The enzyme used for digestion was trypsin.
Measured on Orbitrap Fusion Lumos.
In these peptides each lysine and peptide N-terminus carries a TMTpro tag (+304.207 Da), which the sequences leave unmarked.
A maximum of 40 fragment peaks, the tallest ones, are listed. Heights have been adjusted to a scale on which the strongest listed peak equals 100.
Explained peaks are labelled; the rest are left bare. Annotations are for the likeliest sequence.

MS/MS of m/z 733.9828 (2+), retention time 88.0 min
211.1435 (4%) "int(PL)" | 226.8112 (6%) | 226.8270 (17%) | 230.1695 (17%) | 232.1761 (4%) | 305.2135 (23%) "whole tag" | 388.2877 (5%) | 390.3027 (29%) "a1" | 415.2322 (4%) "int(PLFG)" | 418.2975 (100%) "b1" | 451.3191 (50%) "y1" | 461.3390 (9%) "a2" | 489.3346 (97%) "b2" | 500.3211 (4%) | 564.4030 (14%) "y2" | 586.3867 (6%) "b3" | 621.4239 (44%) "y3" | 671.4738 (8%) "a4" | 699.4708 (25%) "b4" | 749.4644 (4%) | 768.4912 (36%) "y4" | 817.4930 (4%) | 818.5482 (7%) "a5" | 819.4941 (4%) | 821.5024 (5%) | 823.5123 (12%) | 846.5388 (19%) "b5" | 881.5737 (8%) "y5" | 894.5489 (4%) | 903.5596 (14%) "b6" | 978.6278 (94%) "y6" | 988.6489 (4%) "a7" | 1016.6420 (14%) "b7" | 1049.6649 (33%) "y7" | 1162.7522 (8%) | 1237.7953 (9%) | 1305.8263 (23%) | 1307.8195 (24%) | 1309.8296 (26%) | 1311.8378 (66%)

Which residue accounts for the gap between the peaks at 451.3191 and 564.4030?
Taking the difference yields 113.0839, in agreement with leucine or isoleucine (L/I), residue mass 113.0841.

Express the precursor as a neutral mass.
M = (m/z − 1.00728) × 2 = 1465.951 Da.

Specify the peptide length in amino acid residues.
8 residues.

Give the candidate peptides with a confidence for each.
LAPLFGLK
P(correct): 99%

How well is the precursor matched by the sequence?
The m/z calculates to 733.9832, so the error is -0.5 ppm.

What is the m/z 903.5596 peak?
m/z 903.5596 is identified as b6, representing the first 6 residues (LAPLFG), charge 1+.